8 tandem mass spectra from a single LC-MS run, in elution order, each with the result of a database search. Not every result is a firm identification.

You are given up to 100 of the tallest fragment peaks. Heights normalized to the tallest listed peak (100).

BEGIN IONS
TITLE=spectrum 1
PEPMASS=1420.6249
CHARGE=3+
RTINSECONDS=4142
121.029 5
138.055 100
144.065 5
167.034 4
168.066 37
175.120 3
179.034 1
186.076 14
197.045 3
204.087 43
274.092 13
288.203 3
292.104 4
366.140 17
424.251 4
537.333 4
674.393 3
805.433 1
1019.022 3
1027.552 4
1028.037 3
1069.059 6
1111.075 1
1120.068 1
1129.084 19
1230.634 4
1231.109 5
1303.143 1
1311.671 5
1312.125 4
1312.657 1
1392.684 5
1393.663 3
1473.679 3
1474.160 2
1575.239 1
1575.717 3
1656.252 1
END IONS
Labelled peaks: [(175.120, "y1"), (288.203, "y2"), (424.251, "b2"), (537.333, "b3"), (674.393, "b4"), (805.433, "b5"), (138.055, "HexNAc fragment oxonium"), (144.065, "HexNAc fragment oxonium"), (168.066, "HexNAc-2H2O oxonium"), (186.076, "HexNAc-H2O oxonium"), (204.087, "HexNAc oxonium"), (274.092, "NeuAc-H2O oxonium"), (292.104, "NeuAc oxonium"), (366.140, "HexHexNAc oxonium"), (1027.552, "Y0(2+)"), (1129.084, "Y1(2+)"), (1230.634, "Y2(2+)"), (1392.684, "Y4(2+)")]
Candidate peptides:
- [TMT6plex]-GHLHMQN[Glycan:HexNAc4Hex5NeuAc2]ITFQTEIR at M+1, 90%
Taxon: Felis catus; Residues the ladder does not order: G1-H2, Q6-E13

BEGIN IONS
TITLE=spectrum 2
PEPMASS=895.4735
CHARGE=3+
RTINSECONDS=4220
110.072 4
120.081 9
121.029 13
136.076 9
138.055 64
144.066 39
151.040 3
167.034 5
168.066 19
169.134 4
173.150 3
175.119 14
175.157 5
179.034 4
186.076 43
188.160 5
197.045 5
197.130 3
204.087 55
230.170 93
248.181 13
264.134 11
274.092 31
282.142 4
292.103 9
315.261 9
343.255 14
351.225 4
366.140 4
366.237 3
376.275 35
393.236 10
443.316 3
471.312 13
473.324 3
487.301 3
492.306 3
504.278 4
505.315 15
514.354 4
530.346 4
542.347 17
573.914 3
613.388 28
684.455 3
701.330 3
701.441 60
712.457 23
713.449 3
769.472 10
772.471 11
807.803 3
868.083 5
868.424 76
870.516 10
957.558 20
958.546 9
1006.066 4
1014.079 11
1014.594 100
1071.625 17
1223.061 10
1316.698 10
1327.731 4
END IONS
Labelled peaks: [(376.275, "y1"), (505.315, "y2"), (701.441, "y4"), (351.225, "y4(2+)"), (772.471, "y5"), (1071.625, "y8"), (343.255, "b1"), (471.312, "b2"), (542.347, "b3"), (613.388, "b4"), (712.457, "b5"), (769.472, "b6"), (870.516, "b7"), (957.558, "b8"), (1327.731, "b12"), (487.301, "y2-18"), (315.261, "a1"), (443.316, "a2"), (514.354, "a3"), (684.455, "a5"), (138.055, "HexNAc fragment oxonium"), (144.066, "HexNAc fragment oxonium"), (168.066, "HexNAc-2H2O oxonium"), (186.076, "HexNAc-H2O oxonium"), (204.087, "HexNAc oxonium"), (274.092, "NeuAc-H2O oxonium"), (292.103, "NeuAc oxonium"), (366.140, "HexHexNAc oxonium"), (1014.594, "Y0(2+)"), (169.134, "internal PV-28"), (197.130, "internal PV"), (230.170, "cleaved tag")]
Candidate peptides:
- [TMT6plex]-LQAAVGTSPTTAPVEK[TMT6plex] with O-linked sugar of composition HexNAc1Hex1NeuAc1 (+656.228 Da); the site is not settled, 90%

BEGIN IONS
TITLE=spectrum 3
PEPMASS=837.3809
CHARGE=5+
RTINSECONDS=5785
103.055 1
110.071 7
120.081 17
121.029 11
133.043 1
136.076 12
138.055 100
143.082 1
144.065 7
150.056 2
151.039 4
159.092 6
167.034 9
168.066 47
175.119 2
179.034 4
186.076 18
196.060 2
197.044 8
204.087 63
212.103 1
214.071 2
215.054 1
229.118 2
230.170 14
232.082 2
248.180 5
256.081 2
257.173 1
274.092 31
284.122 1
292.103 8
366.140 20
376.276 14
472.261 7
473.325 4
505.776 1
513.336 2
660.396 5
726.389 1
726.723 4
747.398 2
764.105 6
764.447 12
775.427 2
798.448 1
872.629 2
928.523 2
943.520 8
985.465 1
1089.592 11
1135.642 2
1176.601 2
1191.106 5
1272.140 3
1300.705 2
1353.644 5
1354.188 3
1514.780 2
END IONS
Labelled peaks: [(376.276, "y1"), (513.336, "y2"), (257.173, "y2(2+)"), (660.396, "y3"), (775.427, "y4"), (943.520, "y6"), (472.261, "y6(2+)"), (1300.705, "y9"), (138.055, "HexNAc fragment oxonium"), (144.065, "HexNAc fragment oxonium"), (168.066, "HexNAc-2H2O oxonium"), (186.076, "HexNAc-H2O oxonium"), (204.087, "HexNAc oxonium"), (274.092, "NeuAc-H2O oxonium"), (292.103, "NeuAc oxonium"), (366.140, "HexHexNAc oxonium"), (726.723, "Y1(3+)"), (1089.592, "Y1(2+)"), (1191.106, "Y2(2+)"), (1272.140, "Y3(2+)"), (284.122, "internal PAD"), (110.071, "imm. H"), (120.081, "imm. F"), (230.170, "cleaved tag")]
Candidate peptides:
- [TMT6plex]-NLSMPLFPADFHK[TMT6plex] with an N-glycan of about 2206 Da, composition not settled, taking the precursor as the M+2 isotope peak, 90%

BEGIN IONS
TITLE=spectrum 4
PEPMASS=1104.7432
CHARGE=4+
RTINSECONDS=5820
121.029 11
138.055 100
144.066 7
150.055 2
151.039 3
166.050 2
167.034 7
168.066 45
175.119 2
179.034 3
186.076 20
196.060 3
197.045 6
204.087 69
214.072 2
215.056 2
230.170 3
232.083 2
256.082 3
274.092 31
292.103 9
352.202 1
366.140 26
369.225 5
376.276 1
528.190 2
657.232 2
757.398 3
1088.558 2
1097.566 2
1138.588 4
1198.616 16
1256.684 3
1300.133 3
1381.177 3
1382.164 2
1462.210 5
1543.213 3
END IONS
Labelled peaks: [(175.119, "y1"), (369.225, "y3"), (757.398, "y6"), (1256.684, "y11"), (352.202, "y3-17"), (138.055, "HexNAc fragment oxonium"), (144.066, "HexNAc fragment oxonium"), (168.066, "HexNAc-2H2O oxonium"), (186.076, "HexNAc-H2O oxonium"), (204.087, "HexNAc oxonium"), (366.140, "HexHexNAc oxonium"), (528.190, "Hex2HexNAc oxonium"), (1198.616, "Y1(2+)"), (1300.133, "Y2(2+)"), (1381.177, "Y3(2+)"), (1462.210, "Y4(2+)"), (1543.213, "Y5(2+)"), (230.170, "cleaved tag")]
Candidate peptides:
- [TMT6plex]-FTNETDSTVIVTWTPPR carrying about 2223 Da of N-glycan of unsettled composition, 90%

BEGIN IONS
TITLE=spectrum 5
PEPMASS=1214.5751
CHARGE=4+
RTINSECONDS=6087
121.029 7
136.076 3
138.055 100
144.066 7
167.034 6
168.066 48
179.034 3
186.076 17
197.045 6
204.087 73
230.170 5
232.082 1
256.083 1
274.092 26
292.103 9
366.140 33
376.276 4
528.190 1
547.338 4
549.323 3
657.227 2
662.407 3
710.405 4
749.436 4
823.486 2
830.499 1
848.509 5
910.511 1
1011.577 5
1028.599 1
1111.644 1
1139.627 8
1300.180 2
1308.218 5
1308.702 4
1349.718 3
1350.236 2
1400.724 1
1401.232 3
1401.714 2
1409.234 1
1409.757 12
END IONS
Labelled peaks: [(376.276, "y1"), (547.338, "y3"), (710.405, "y4"), (823.486, "y5"), (910.511, "y6"), (549.323, "b3"), (662.407, "b4"), (749.436, "b5"), (848.509, "b6"), (1011.577, "b7"), (1139.627, "b8"), (830.499, "b6-18"), (138.055, "HexNAc fragment oxonium"), (144.066, "HexNAc fragment oxonium"), (168.066, "HexNAc-2H2O oxonium"), (186.076, "HexNAc-H2O oxonium"), (204.087, "HexNAc oxonium"), (366.140, "HexHexNAc oxonium"), (528.190, "Hex2HexNAc oxonium"), (1308.218, "Y0(2+)"), (1409.757, "Y1(2+)"), (136.076, "imm. Y"), (230.170, "cleaved tag")]
Candidate peptides:
- [TMT6plex]-FATLSVYQPLAGNNSIYGNK[TMT6plex] with an N-glycan of about 2239 Da, composition not settled, taking the precursor as the M+1 isotope peak, 90%

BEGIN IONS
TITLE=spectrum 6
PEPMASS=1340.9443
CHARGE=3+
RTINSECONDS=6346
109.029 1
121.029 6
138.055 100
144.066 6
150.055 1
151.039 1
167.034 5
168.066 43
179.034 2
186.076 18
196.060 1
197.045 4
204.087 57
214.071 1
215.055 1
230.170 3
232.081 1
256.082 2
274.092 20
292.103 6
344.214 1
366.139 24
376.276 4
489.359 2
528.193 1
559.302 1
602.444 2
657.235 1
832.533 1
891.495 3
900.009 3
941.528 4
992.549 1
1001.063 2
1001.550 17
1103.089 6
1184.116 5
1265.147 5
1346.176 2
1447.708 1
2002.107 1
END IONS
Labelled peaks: [(376.276, "y1"), (489.359, "y2"), (602.444, "y3"), (832.533, "y5"), (344.214, "b1"), (559.302, "b3"), (138.055, "HexNAc fragment oxonium"), (144.066, "HexNAc fragment oxonium"), (168.066, "HexNAc-2H2O oxonium"), (186.076, "HexNAc-H2O oxonium"), (204.087, "HexNAc oxonium"), (274.092, "NeuAc-H2O oxonium"), (292.103, "NeuAc oxonium"), (366.139, "HexHexNAc oxonium"), (528.193, "Hex2HexNAc oxonium"), (657.235, "HexHexNAcNeuAc oxonium"), (900.009, "Y0(2+)"), (1001.550, "Y1(2+)"), (1103.089, "Y2(2+)"), (1184.116, "Y3(2+)"), (1265.147, "Y4(2+)"), (1346.176, "Y5(2+)"), (230.170, "cleaved tag")]
Candidate peptides:
- [TMT6plex]-NTNFNFTELLK[TMT6plex] plus an N-glycan near 2222 Da; its composition is open, 90%

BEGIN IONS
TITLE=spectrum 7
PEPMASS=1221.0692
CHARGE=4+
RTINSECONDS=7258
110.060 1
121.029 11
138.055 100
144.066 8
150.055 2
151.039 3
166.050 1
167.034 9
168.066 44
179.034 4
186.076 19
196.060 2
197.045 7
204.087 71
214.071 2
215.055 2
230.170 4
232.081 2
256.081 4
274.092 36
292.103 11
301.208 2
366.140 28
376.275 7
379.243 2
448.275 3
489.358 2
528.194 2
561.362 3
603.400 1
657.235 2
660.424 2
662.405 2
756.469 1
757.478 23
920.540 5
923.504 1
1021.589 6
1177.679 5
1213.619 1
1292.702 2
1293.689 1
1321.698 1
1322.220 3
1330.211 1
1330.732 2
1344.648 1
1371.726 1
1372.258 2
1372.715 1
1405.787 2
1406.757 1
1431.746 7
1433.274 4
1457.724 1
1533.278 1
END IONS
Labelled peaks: no assignments
Candidate peptides: none found

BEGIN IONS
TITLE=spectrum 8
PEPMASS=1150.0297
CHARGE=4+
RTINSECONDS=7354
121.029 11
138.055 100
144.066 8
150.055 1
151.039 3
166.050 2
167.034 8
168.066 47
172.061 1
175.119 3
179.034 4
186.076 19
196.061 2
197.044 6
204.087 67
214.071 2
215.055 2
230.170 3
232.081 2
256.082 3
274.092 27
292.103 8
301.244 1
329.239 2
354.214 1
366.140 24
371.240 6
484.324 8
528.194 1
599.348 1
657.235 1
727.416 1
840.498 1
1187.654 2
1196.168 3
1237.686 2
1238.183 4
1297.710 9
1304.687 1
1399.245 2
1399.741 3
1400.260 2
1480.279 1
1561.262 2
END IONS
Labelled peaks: [(175.119, "y1"), (371.240, "y3"), (484.324, "y4"), (599.348, "y5"), (727.416, "y6"), (840.498, "y7"), (1304.687, "y11"), (329.239, "b1"), (354.214, "y3-17"), (301.244, "a1"), (138.055, "HexNAc fragment oxonium"), (144.066, "HexNAc fragment oxonium"), (168.066, "HexNAc-2H2O oxonium"), (186.076, "HexNAc-H2O oxonium"), (204.087, "HexNAc oxonium"), (274.092, "NeuAc-H2O oxonium"), (292.103, "NeuAc oxonium"), (366.140, "HexHexNAc oxonium"), (528.194, "Hex2HexNAc oxonium"), (657.235, "HexHexNAcNeuAc oxonium"), (1196.168, "Y0(2+)"), (1297.710, "Y1(2+)"), (1399.245, "Y2(2+)"), (1480.279, "Y3(2+)"), (230.170, "cleaved tag"), (1399.741, "Y2(2+) 13C")]
Candidate peptides:
- [TMT6plex]-VTN[Glycan:HexNAc4Hex5NeuAc2]ETLSLSFMVLQDIPVR at M+1, 90%
Taxon: Felis catus; Residues the ladder does not order: T2-L8, S9-V12, P17-V18

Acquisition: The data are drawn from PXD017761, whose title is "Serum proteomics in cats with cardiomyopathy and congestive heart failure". Sample from Felis catus. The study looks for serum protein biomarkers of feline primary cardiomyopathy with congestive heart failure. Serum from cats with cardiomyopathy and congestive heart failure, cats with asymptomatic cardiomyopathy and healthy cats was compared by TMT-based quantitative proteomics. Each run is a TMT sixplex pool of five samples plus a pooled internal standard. Sample conditions: material: serum. The digesting enzyme was trypsin. Note that the instrument was Q Exactive.